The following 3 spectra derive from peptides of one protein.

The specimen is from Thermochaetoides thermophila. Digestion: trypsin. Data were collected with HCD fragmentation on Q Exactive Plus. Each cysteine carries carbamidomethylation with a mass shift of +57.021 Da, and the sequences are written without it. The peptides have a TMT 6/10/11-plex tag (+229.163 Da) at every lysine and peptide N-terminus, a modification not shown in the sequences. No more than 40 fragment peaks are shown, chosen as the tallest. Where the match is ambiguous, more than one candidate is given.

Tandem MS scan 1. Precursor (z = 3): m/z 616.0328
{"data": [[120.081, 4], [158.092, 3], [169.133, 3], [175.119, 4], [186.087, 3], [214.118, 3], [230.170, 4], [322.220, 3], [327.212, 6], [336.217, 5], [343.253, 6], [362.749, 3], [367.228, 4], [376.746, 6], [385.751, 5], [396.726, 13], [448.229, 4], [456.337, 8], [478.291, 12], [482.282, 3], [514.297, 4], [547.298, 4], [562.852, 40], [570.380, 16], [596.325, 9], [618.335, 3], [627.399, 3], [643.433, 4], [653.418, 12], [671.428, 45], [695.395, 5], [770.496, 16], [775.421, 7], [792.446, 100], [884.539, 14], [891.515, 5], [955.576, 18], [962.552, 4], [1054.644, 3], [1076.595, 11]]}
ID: IINTVNAVPVNHVAR
Match probability: 99%
Fragment ions: 158.092 y1-NH3+ | 175.119 y1+ | 186.087 int(NA) | 214.118 int(VN) | 230.170 whole tag | 327.212 y3-H2O+ | 343.253 b1+ | 396.726 y7++ | 448.229 int(PVNH) | 456.337 b2+ | 482.282 y4+ | 547.298 int(PVNHV) | 570.380 b3+ | 596.325 y5+ | 618.335 int(PVNHVA) | 643.433 a4+ | 653.418 b4-H2O+ | 671.428 b4+ | 695.395 y6+ | 770.496 b5+ | 775.421 y7-NH3+ | 792.446 y7+ | 884.539 b6+ | 891.515 y8+ | 955.576 b7+ | 962.552 y9+ | 1054.644 b8+ | 1076.595 y10+

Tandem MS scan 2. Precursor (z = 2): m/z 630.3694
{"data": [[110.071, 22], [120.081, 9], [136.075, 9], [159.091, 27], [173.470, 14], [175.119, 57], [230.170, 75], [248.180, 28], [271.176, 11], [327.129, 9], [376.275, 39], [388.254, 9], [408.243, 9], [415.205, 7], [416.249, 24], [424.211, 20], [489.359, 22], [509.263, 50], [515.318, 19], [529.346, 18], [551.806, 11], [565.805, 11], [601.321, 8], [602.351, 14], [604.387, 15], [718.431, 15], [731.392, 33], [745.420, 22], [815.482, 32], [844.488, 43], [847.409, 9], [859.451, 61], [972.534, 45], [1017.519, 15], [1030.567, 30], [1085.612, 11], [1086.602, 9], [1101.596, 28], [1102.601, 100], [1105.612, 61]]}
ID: WVSEQLIR
Match probability: 99%
Fragment ions: 159.091 imm(W) | 175.119 y1+ | 230.170 whole tag | 271.176 y2-NH3+ | 388.254 a1+ | 416.249 b1+ | 515.318 b2+ | 529.346 y4+ | 602.351 b3+ | 731.392 b4+ | 745.420 y6+ | 844.488 y7+ | 859.451 b5+ | 972.534 b6+ | 1085.612 b7+

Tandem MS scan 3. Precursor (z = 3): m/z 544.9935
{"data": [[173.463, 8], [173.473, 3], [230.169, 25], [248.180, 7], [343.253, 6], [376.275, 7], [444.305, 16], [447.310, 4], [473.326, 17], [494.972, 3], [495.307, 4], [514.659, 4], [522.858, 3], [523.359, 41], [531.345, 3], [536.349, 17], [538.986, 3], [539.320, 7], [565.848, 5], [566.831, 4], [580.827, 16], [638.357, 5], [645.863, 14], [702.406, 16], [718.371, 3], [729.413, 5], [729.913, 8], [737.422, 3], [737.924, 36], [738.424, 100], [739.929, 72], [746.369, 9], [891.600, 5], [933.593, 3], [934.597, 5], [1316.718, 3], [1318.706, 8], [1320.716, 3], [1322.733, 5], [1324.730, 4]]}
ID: LCNEGKPK
Match probability: 99%
Fragment ions: 230.169 whole tag | 343.253 b1+ | 376.275 y1+ | 444.305 y4++ | 473.326 y2+ | 538.986 parent-H2O+++ | 539.320 parent-NH3+++ | 565.848 y6++ | 580.827 b6++ | 645.863 y7++ | 718.371 a4+ | 746.369 b4+

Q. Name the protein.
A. Alpha-aminoadipate reductase (CTHT_0055440, G0SC05, Chaetomium thermophilum).

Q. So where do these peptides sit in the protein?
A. LCNEGKPK (876-883), WVSEQLIR (936-943), IINTVNAVPVNHVAR (991-1005).

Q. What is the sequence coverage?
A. 31 out of 1176 residues (3%).